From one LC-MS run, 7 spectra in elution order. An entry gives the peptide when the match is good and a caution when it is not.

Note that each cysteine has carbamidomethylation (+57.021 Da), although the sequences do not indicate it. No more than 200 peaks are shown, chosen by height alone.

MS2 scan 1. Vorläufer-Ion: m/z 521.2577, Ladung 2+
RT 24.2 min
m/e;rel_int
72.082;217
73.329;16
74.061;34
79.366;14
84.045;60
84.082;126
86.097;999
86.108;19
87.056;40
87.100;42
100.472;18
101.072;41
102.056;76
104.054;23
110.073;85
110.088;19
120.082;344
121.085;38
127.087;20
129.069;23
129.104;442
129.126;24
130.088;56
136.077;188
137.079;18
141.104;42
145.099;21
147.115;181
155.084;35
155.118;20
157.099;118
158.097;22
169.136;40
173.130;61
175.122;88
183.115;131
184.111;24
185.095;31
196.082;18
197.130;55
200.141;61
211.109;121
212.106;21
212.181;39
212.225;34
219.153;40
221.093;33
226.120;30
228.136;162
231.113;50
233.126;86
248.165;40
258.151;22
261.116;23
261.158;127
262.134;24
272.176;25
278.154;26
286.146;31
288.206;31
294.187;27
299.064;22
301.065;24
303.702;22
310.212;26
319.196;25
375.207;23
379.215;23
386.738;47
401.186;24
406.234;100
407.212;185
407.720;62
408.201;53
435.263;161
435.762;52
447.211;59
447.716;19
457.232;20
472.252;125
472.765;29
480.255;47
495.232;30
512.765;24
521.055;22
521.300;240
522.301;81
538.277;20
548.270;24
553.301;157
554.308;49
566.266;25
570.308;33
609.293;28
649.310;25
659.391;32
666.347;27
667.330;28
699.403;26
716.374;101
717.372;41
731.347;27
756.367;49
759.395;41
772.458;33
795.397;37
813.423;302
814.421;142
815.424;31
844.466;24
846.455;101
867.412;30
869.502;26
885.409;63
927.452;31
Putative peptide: GVEFETTMK (fairly high)
Modified residues: none | Monoisotopic mass: 1040.4848 Da | Backbone bonds with an ion: 6 of 8 | Order not shown by the fragments: G1-V2
Peak annotations:
- y1 +K, 147.115
- y2 +M, 278.154
- y4 +TT, 480.255
- y5 +E, 609.293
- y6 +F, 756.367
- y7 +E, 885.409
- b2 +GV, 157.099
- b3 +E, 286.146
- y1-NH3, 130.088
- y7-H2O, 867.412
- a2, 129.104
- a3, 258.151
- V immonium, 72.082
- T immonium, 74.061
- E-H2O immonium, 84.045
- K-NH3 immonium, 84.082
- E immonium, 102.056
- M immonium, 104.054
- F immonium, 120.082
- F immonium 13C, 121.085

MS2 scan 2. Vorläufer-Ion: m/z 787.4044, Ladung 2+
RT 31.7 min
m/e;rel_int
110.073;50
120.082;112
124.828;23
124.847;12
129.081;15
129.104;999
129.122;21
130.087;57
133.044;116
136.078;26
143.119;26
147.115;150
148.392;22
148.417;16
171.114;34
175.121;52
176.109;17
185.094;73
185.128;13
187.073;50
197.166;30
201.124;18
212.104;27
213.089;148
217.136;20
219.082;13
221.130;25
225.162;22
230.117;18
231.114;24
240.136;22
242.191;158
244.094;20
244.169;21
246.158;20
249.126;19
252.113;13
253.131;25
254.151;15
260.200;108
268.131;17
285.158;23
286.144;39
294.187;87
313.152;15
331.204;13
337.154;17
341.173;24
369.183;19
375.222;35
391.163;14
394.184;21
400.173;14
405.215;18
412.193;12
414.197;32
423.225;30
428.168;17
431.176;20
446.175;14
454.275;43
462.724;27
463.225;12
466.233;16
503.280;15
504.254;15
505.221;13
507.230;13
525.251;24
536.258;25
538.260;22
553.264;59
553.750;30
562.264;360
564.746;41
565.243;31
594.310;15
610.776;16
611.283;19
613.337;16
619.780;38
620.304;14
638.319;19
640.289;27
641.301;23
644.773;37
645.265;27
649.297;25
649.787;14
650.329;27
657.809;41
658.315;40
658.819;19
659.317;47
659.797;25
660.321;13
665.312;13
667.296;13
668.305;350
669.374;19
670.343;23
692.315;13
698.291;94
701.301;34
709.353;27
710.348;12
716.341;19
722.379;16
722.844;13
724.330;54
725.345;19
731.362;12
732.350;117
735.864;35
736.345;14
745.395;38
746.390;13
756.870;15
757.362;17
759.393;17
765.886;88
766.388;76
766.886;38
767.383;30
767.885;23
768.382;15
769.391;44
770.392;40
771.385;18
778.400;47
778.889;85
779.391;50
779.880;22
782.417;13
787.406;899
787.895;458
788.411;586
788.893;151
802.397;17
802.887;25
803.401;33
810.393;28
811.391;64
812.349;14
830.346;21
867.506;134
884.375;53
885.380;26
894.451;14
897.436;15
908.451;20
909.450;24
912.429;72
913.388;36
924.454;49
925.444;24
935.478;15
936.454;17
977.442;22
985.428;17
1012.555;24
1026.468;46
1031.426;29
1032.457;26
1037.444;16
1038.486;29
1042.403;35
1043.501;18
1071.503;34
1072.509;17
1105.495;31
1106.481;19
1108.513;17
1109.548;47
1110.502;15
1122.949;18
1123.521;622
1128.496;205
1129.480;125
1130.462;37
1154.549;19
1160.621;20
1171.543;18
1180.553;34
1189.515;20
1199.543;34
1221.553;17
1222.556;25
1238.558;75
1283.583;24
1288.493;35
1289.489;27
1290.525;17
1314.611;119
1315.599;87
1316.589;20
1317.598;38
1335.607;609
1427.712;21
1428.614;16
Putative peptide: CPRPEGLNFQDLK (medium)
Peak annotations:
- y1 +K, 147.115
- y2 +L, 260.200
- y3 +D, 375.222
- y4 +Q, 503.280
- y10, 1160.621
- b3 +CPR, 414.197
- b5 +PE, 640.289
- b7 +GL, 810.393
- b8 +N, 924.454
- b8²⁺, 462.724
- b9 +F, 1071.503
- b9²⁺, 536.258
- b10 +Q, 1199.543
- b11 +D, 1314.611
- b11²⁺, 657.809
- y1-H2O, 129.104
- y1-NH3, 130.087
- y11-NH3²⁺, 650.329
- b11-NH3²⁺, 649.297
- a1, 133.044
- prec-H2O²⁺, 778.400
- prec-NH3²⁺, 778.889
- F immonium, 120.082
- b8²⁺ 13C, 463.225
- b11²⁺ 13C, 658.315
- b11²⁺ 13C2, 658.819
- prec-NH3²⁺ 13C, 779.391
- b9 13C, 1072.509

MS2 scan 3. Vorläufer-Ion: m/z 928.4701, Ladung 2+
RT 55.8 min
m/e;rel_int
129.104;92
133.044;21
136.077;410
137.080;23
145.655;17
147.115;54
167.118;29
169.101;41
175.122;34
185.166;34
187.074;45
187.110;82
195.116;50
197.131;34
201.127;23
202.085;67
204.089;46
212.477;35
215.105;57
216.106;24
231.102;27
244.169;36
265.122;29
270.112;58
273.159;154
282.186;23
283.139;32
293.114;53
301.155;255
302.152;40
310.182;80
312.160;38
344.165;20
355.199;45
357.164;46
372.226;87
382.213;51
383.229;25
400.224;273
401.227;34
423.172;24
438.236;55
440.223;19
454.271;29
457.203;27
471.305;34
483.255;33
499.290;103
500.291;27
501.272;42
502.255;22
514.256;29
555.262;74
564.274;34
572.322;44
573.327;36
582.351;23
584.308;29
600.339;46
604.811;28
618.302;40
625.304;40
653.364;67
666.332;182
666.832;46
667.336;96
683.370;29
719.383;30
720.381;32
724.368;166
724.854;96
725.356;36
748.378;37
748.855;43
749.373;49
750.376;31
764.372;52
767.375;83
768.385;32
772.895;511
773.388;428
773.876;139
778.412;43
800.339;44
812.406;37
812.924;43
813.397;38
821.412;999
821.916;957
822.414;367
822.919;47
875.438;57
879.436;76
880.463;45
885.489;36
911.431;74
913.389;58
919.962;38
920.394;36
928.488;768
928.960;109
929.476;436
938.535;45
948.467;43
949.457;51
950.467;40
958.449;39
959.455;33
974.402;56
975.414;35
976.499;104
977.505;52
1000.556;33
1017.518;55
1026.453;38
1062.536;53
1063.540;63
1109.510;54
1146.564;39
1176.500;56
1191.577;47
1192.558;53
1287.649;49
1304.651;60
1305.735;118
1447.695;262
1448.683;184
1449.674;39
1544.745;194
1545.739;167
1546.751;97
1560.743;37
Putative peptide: DVPPPGFEHITPMQYK (high)
Modified residues: none | Monoisotopic mass: 1854.8975 Da | Backbone bonds with an ion: 12 of 15 | Order not shown by the fragments: D1-V2, P5-F7
Peak annotations:
- y1 +K, 147.115
- y2 +Y, 310.182
- y3 +Q, 438.236
- y5 +PM, 666.332
- y6 +T, 767.375
- y7 +I, 880.463
- y8 +H, 1017.518
- y9 +E, 1146.564
- y12 +PGF, 1447.695
- y12²⁺, 724.368
- y13 +P, 1544.745
- y13²⁺, 772.895
- y14²⁺ +P, 821.412
- b2 +DV, 215.105
- b3 +P, 312.160
- b12, 1287.649
- b14²⁺ +MQ, 773.876
- y1-H2O, 129.104
- y6-H2O, 749.373
- y13-NH3²⁺, 764.372
- y14-H2O²⁺, 812.406
- b9-H2O, 958.449
- a2, 187.110
- prec-NH3²⁺, 919.962
- int PP-CO, 167.118
- int PP, 195.116
- int VP, 197.131
- int PGF, 302.152
- int PMQ, 357.164
- int MQY, 423.172
- int PPPGFE, 625.304
- Y immonium, 136.077
- Y immonium 13C, 137.080
- y5 13C, 667.336
- y6-H2O 13C, 750.376
- y6 13C, 768.385
- y14²⁺ 13C, 821.916
- y14²⁺ 13C2, 822.414
- y14²⁺ 13C3, 822.919
- b9-H2O 13C, 959.455
- y13 13C, 1545.739
- y13 13C2, 1546.751

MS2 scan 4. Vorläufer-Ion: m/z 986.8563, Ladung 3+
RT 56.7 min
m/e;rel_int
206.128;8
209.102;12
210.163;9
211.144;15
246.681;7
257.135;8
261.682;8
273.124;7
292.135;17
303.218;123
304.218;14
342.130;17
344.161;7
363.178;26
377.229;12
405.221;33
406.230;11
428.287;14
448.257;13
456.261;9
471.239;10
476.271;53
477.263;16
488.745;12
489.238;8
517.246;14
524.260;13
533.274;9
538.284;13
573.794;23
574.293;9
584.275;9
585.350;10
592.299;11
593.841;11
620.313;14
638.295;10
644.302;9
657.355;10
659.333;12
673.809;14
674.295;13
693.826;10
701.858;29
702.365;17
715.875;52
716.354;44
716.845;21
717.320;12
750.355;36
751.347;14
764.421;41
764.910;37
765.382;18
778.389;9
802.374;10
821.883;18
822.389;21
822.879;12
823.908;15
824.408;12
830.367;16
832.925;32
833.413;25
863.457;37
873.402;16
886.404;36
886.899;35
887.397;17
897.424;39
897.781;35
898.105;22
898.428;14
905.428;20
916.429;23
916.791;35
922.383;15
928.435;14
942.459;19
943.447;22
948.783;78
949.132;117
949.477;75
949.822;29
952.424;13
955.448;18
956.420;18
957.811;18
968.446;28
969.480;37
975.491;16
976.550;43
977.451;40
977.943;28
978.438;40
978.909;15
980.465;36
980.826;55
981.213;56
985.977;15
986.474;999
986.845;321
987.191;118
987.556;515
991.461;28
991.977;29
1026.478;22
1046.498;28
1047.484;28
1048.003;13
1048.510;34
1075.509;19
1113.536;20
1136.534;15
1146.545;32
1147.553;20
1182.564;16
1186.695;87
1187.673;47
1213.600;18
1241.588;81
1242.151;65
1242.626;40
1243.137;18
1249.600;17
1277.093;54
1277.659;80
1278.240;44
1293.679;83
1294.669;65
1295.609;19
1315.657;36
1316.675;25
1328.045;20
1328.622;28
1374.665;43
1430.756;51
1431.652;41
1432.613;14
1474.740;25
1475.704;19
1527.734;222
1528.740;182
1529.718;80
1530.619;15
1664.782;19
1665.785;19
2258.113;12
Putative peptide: LPGHAGSIN[+0.9840]EVAFHPDEPIIISASSDKR (medium)
Peak annotations:
- y2 +KR, 303.218
- y5 +SSD, 592.299
- y8 +ISA, 863.457
- y9 +I, 976.550
- y11 +PI, 1186.695
- y11²⁺, 593.841
- y13 +DE, 1430.756
- y13²⁺, 715.875
- y15²⁺ +HP, 832.925
- y20²⁺, 1113.536
- y22²⁺ +SI, 1213.600
- y24²⁺ +AG, 1277.659
- y25³⁺ +H, 897.781
- y26²⁺ +G, 1374.665
- y26³⁺, 916.791
- y27³⁺ +P, 949.132
- b2 +LP, 211.144
- b4 +GH, 405.221
- b5 +A, 476.271
- b6 +G, 533.274
- b7 +S, 620.313
- b10 +IN[+0.9840]E, 977.451
- b10²⁺, 489.238
- b14²⁺, 716.354
- b16²⁺ +PD, 822.389
- b19²⁺ +EPI, 991.977
- b20²⁺ +I, 1048.510
- b26²⁺, 1328.622
- a4, 377.229
- prec-H2O³⁺, 980.826
- int PDE, 342.130
- int PGHA, 363.178

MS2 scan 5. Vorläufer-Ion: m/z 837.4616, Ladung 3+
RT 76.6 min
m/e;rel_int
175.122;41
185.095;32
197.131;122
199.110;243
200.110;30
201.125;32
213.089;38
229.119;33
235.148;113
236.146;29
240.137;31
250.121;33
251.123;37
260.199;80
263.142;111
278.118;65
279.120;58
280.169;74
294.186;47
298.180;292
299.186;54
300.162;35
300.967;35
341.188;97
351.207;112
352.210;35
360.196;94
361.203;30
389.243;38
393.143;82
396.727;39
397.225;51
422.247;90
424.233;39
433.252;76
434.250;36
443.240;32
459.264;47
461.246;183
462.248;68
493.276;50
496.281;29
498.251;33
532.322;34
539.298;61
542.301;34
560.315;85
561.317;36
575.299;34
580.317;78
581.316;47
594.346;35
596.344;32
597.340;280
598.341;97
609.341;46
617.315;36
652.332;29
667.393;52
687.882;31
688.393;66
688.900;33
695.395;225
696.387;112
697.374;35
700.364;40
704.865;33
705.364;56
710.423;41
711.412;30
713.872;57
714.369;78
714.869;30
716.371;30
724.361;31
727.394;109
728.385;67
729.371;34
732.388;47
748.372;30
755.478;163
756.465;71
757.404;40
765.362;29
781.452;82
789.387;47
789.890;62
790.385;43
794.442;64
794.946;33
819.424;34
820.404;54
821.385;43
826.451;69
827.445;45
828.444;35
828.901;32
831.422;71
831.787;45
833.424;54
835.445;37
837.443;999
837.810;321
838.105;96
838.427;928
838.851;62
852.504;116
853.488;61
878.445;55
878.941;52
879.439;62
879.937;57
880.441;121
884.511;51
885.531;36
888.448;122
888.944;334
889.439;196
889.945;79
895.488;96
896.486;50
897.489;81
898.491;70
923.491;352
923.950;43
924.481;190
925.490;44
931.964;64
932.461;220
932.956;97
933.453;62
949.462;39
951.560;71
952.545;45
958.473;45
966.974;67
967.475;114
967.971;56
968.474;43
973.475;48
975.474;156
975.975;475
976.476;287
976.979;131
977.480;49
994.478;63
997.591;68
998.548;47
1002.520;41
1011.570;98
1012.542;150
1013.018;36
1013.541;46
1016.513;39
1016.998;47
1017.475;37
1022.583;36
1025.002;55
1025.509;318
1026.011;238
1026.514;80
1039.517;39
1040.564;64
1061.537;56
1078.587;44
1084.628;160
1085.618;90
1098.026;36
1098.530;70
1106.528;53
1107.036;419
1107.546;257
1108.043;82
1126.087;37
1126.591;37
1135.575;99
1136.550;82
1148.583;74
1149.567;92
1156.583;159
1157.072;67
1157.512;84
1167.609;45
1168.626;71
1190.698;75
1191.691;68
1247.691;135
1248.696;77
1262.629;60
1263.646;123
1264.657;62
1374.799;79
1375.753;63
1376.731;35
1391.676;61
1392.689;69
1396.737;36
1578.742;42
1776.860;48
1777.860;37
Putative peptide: LGRPDGVPMPDKYSLEPVAVELK (high)
Modified residues: none | Monoisotopic mass: 2509.3250 Da | Backbone bonds with an ion: 12 of 22 | Order not shown by the fragments: L1-D5, G6-V7, P10-D11, P17-V20, L22-K23
Peak annotations:
- y2 +LK, 260.199
- y3 +E, 389.243
- y7, 755.478
- y8 +E, 884.511
- y9 +L, 997.591
- y10 +S, 1084.628
- y11 +Y, 1247.691
- y12²⁺ +K, 688.393
- y14²⁺ +PD, 794.442
- b5, 539.298
- b7 +GV, 695.395
- b8²⁺ +P, 396.727
- b9 +M, 923.491
- b11 +PD, 1135.575
- b12 +K, 1263.646
- b13²⁺ +Y, 713.872
- b16²⁺ +SLE, 878.445
- b20²⁺, 1061.537
- b21²⁺ +E, 1126.087
- y4-NH3²⁺, 236.146
- y8-NH3²⁺, 434.250
- b10-H2O, 1002.520
- b13-H2O²⁺, 704.865
- b13-NH3²⁺, 705.364
- b14-H2O²⁺, 748.372
- a7, 667.393
- a9, 895.488
- prec-NH3³⁺, 831.787
- y12²⁺ 13C, 688.900
- b13²⁺ 13C, 714.369
- b13²⁺ 13C2, 714.869
- y14²⁺ 13C, 794.946
- b16²⁺ 13C, 878.941
- b16²⁺ 13C2, 879.439
- b16²⁺ 13C3, 879.937
- a9 13C, 896.486
- b21²⁺ 13C, 1126.591
- y11 13C, 1248.696
- b12 13C, 1264.657

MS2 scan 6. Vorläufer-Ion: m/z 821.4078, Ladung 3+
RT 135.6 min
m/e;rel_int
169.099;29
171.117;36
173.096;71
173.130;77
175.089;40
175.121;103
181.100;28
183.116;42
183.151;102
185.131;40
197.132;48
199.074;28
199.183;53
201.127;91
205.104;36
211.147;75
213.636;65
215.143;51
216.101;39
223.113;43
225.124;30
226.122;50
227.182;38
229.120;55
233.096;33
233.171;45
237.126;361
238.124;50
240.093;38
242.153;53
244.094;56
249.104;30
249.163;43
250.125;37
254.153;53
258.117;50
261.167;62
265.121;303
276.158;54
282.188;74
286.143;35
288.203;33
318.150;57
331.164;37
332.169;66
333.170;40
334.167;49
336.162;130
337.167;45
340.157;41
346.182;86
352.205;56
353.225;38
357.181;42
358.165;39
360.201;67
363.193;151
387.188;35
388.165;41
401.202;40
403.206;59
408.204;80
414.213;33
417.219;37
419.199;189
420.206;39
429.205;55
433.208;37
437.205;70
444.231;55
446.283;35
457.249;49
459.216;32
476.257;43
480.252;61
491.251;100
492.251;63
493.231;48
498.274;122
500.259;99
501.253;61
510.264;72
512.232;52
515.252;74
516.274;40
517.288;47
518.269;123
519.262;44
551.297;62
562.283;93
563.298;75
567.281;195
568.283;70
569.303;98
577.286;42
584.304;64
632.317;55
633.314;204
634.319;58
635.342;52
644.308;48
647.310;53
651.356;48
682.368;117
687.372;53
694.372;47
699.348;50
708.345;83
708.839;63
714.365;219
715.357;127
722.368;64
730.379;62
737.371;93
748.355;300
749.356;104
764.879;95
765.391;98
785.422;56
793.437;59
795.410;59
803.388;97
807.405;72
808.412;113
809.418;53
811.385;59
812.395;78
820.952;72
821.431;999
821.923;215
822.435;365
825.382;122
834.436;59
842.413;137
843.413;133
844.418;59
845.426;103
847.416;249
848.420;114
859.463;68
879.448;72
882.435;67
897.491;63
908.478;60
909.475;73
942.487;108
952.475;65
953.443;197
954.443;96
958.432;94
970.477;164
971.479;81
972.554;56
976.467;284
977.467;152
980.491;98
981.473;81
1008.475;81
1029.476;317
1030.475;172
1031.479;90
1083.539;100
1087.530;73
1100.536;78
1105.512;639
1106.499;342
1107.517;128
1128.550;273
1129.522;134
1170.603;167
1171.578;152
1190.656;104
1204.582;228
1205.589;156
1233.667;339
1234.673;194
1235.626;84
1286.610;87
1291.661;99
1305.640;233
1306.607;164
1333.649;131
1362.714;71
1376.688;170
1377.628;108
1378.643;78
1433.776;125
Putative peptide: FWIHMQDAVYSLQQFGFSEK at M+1 (high)
Modified residues: none | Monoisotopic mass: 2460.1573 Da | Backbone bonds with an ion: 14 of 19 | Order not shown by the fragments: F1-H4, Q6-D7, E19-K20
Peak annotations:
- y2 +EK, 276.158
- y3 +S, 363.193
- y4 +F, 510.264
- y5 +G, 567.281
- y6 +F, 714.365
- y7 +Q, 842.413
- y8 +Q, 970.477
- y9 +L, 1083.539
- y10 +S, 1170.603
- y11 +Y, 1333.649
- b4, 584.304
- b5 +M, 715.357
- b7 +QD, 958.432
- b8 +A, 1029.476
- b9 +V, 1128.550
- b16²⁺, 976.467
- y3-H2O²⁺, 173.096
- y4-H2O, 492.251
- y4-NH3, 493.231
- y8-H2O, 952.475
- y8-NH3, 953.443
- y10-NH3²⁺, 577.286
- y12-NH3²⁺, 708.345
- b6-H2O, 825.382
- b12-H2O²⁺, 737.371
- y5 13C, 568.283
- y7 13C, 843.413
- y7 13C2, 844.418
- y8-NH3 13C, 954.443
- y8 13C, 971.479
- b8 13C, 1030.475
- b8 13C2, 1031.479

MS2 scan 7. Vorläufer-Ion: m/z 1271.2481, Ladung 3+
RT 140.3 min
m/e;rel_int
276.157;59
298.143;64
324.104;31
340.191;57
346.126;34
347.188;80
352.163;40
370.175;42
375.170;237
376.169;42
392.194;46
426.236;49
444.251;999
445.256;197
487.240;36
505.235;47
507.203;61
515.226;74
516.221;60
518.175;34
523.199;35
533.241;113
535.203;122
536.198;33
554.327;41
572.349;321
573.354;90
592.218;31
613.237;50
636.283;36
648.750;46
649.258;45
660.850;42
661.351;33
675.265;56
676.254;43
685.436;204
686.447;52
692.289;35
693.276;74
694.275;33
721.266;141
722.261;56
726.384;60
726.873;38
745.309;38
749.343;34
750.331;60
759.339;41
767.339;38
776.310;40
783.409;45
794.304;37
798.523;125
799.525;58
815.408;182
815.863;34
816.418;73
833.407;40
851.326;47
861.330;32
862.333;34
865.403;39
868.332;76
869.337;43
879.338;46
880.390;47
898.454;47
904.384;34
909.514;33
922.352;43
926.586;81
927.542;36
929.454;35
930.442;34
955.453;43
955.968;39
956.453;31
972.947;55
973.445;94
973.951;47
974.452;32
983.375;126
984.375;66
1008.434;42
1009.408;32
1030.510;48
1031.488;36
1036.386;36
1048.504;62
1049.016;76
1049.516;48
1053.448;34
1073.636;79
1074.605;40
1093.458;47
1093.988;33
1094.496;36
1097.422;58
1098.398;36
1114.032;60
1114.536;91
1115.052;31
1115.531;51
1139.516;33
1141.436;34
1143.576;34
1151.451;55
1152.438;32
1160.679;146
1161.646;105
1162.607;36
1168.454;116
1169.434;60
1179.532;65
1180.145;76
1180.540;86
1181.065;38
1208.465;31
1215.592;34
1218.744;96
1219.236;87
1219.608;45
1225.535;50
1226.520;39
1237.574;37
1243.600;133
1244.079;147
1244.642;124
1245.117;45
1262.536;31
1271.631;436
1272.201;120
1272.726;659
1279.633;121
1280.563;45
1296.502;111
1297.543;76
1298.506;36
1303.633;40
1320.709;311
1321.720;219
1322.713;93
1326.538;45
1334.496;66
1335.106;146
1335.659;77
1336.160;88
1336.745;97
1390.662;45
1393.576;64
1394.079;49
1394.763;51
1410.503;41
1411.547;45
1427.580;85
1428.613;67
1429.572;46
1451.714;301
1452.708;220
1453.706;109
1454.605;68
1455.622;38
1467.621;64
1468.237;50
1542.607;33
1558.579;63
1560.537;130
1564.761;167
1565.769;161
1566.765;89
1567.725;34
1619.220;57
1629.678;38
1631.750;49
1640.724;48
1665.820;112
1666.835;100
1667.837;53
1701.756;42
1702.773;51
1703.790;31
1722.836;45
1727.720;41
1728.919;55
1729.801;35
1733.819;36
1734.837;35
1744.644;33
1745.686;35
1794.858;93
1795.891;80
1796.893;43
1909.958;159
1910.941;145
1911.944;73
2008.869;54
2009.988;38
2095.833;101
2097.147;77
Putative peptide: SAPNYCGEFDNAGAMMSVDETLMCSFQILKPAEK (high)
Modified residues: only the fixed ones | Monoisotopic mass: 3810.6708 Da | Backbone bonds with an ion: 21 of 33 | Order not shown by the fragments: S1-N4, G7-E8, F9-D10, N11-A12, G13-A14, S17-V18, D19-L22, E33-K34
Peak annotations:
- y2 +EK, 276.157
- y3 +A, 347.188
- y4 +P, 444.251
- y5 +K, 572.349
- y6 +L, 685.436
- y7 +I, 798.523
- y8 +Q, 926.586
- y9 +F, 1073.636
- y10 +S, 1160.679
- y11 +C, 1320.709
- y11²⁺, 660.850
- y12 +M, 1451.714
- y12²⁺, 726.384
- y16, 1909.958
- y18²⁺ +SV, 1048.504
- y19²⁺ +M, 1114.032
- y22²⁺ +GAM, 1243.600
- b4, 370.175
- b5 +Y, 533.241
- b6 +C, 693.276
- b8 +GE, 879.338
- b10 +FD, 1141.436
- b12 +NA, 1326.538
- b14 +GA, 1454.605
- y4-H2O, 426.236
- y5-H2O, 554.327
- y29-NH3²⁺, 1631.750
- b4-H2O, 352.163
- b5-H2O, 515.226
- b5-NH3, 516.221
- b6-H2O, 675.265
- b6-NH3, 676.254
- b8-H2O, 861.330
- int PAE, 298.143
- int DET, 346.126
- int PNY, 375.170
- int CSFQ, 523.199
- int PNYC, 535.203
- int PNYCGE, 721.266
- y4 13C, 445.256
- y5 13C, 573.354
- y11²⁺ 13C, 661.351
- b6 13C, 694.275
- y7 13C, 799.525
- b8-H2O 13C, 862.333
- y19²⁺ 13C, 1114.536
- y11 13C, 1321.720
- y11 13C2, 1322.713
- y12 13C, 1452.708
- y12 13C2, 1453.706

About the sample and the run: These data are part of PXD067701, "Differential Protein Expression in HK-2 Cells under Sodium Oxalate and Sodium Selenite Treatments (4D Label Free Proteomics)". The specimen is from Homo sapiens. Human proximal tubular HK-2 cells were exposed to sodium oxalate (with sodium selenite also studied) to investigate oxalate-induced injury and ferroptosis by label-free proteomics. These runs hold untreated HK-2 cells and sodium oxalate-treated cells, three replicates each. Sample details: strain: HK-2; material: cells. Proteolysis: trypsin. Instrument: Q Exactive, HCD.